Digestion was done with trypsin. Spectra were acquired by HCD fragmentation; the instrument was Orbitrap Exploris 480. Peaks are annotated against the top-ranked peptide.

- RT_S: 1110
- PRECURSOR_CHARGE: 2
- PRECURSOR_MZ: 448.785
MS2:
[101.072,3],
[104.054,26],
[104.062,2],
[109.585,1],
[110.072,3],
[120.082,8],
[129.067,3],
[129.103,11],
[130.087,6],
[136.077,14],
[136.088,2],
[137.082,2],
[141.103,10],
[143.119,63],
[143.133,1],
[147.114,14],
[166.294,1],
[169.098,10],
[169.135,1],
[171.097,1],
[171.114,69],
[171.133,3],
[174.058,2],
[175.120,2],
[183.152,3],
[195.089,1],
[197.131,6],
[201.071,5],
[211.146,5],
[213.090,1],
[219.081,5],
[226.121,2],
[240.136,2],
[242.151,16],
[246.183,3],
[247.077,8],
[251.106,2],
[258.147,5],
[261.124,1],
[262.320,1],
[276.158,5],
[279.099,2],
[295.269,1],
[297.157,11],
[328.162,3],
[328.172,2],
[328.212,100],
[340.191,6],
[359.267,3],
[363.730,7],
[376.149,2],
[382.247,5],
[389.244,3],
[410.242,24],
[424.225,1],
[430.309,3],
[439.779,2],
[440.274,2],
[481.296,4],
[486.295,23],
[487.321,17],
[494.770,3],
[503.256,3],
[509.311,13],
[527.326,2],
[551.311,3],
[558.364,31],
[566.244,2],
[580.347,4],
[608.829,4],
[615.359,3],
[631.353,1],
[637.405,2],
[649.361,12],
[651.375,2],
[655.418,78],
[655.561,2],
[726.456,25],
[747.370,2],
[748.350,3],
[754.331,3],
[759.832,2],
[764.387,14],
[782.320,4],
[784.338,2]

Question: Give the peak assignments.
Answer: 147.114 -> y1; 246.183 -> y2; 359.267 -> y3; 430.309 -> y4; 558.364 -> y6; 655.418 -> y7; 328.212 -> y7^2+; 726.456 -> y8; 363.730 -> y8^2+; 171.114 -> b2; 242.151 -> b3; 410.242 -> b5; 129.103 -> y1-H2O; 130.087 -> y1-NH3; 143.119 -> a2; 382.247 -> a5; 439.779 -> precursor-H2O^2+; 440.274 -> precursor-NH3^2+; 101.072 -> int AG-CO; 129.067 -> int AG; 141.103 -> int AP-CO; 169.098 -> int AP; 226.121 -> int PAG; 240.136 -> int APA; 297.157 -> int APAG; 509.311 -> int PAGALV

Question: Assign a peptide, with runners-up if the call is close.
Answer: GLAPAGALVK (0.99)
Apparently also in the isolation window: MDYPLEK/2 at m/z 448.22, with 247.077 -> b2; 276.158 -> y2; 389.244 -> y3; 486.295 -> y4; 649.361 -> y5; 764.387 -> y6